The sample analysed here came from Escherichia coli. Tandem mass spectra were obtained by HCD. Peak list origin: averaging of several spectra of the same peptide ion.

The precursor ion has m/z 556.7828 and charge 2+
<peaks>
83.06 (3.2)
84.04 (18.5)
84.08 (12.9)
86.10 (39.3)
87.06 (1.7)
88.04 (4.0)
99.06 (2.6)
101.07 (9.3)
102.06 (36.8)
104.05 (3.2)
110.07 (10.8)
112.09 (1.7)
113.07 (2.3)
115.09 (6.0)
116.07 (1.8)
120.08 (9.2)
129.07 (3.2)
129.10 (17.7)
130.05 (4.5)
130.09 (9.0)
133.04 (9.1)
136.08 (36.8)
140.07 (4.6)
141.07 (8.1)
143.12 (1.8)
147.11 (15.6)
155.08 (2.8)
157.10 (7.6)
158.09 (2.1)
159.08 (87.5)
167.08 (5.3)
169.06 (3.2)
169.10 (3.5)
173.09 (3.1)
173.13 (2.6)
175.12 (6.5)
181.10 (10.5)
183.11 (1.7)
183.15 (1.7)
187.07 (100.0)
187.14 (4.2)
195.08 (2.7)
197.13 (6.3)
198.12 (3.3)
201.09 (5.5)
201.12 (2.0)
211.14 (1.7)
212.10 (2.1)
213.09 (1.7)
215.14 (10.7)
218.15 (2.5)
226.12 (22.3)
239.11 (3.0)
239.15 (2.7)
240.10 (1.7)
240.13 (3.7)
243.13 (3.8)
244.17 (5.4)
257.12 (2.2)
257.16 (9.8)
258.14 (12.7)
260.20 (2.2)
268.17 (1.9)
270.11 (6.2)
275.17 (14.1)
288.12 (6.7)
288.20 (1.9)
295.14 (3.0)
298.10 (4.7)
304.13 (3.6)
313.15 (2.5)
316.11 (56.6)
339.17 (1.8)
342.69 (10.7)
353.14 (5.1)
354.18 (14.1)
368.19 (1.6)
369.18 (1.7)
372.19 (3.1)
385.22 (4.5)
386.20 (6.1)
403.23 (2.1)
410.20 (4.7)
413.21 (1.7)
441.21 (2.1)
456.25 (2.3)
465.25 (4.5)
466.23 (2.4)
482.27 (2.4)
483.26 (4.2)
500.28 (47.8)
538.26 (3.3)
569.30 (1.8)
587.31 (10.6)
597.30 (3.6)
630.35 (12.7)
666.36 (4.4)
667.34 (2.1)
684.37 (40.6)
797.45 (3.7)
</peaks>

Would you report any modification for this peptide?
No, nothing to report.

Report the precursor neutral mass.
Evaluating 2 × (m/z − 1.00728) gives 1111.551 Da.

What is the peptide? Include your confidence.
DAELPSPQQK
Assignment confidence: 99%

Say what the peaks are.
* 147.11 = y1
* 275.17 = y2
* 403.23 = y3
* 500.28 = y4
* 587.31 = y5
* 684.37 = y6
* 342.69 = y6++
* 797.45 = y7
* 187.07 = b2
* 316.11 = b3
* 129.10 = y1-H2O
* 130.09 = y1-NH3
* 257.16 = y2-H2O
* 258.14 = y2-NH3
* 385.22 = y3-H2O
* 386.20 = y3-NH3
* 482.27 = y4-H2O
* 483.26 = y4-NH3
* 569.30 = y5-H2O
* 666.36 = y6-H2O
* 667.34 = y6-NH3
* 169.06 = b2-H2O
* 298.10 = b3-H2O
* 88.04 = a1
* 159.08 = a2
* 288.12 = a3
* 173.09 = internal AE-CO
* 183.15 = internal LP-CO
* 198.12 = internal PQ-CO
* 201.09 = internal AE
* 211.14 = internal LP
* 215.14 = internal EL-CO
* 226.12 = internal PQ
* 243.13 = internal EL
* 257.12 = internal QQ
* 295.14 = internal SPQ-H2O
* 313.15 = internal SPQ
* 354.18 = internal PQQ
* 410.20 = internal PSPQ
* 441.21 = internal SPQQ
* 538.26 = internal PSPQQ
* 84.04 = Imm-E-H2O
* 84.08 = Imm-K-NH3
* 86.10 = Imm-L/I
* 101.07 = Imm-Q
* 102.06 = Imm-E